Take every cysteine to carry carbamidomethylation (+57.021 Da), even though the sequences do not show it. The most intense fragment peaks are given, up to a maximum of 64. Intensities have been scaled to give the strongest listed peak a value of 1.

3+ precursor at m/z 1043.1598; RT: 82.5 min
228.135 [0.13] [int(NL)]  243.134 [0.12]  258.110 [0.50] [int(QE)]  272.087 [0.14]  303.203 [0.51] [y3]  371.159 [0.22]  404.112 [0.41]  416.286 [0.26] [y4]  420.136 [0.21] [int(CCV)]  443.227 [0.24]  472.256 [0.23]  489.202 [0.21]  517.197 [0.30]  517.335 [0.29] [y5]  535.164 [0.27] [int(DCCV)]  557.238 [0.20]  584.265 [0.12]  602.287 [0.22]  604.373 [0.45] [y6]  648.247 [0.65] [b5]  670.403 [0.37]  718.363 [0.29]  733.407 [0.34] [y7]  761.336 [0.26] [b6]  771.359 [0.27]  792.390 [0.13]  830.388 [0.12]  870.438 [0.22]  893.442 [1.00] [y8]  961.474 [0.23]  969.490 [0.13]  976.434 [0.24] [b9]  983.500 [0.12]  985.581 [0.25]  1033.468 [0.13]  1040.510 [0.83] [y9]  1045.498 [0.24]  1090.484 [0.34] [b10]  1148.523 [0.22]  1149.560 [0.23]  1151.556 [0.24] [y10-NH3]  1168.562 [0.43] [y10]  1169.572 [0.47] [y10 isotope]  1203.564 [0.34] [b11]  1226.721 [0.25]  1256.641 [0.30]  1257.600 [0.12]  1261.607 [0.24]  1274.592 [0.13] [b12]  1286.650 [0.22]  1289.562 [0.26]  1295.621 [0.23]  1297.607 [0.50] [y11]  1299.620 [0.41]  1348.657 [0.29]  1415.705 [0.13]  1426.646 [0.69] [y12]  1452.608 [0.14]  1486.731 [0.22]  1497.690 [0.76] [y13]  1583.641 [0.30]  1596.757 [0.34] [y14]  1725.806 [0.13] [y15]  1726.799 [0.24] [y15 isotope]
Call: IDCCVLSGANLAQEVAEEQFCESTLGVK (0.90)
Molecular formula: C130H211N35O48S3
Cleavages seen: 19 of 27
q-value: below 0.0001
Protein match: Glycerol-3-phosphate dehydrogenase [NAD(+)] (DPMN_078870, A0A9D3YR99)
Position in protein: 144-171
Protein's organism: Dreissena polymorpha
Precursor neutral mass: 3126.458 Da

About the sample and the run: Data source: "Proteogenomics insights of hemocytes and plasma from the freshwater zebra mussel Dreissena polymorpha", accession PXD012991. The sample comes from Dreissena polymorpha. The digestion used trypsin. The measurements were made on Q Exactive.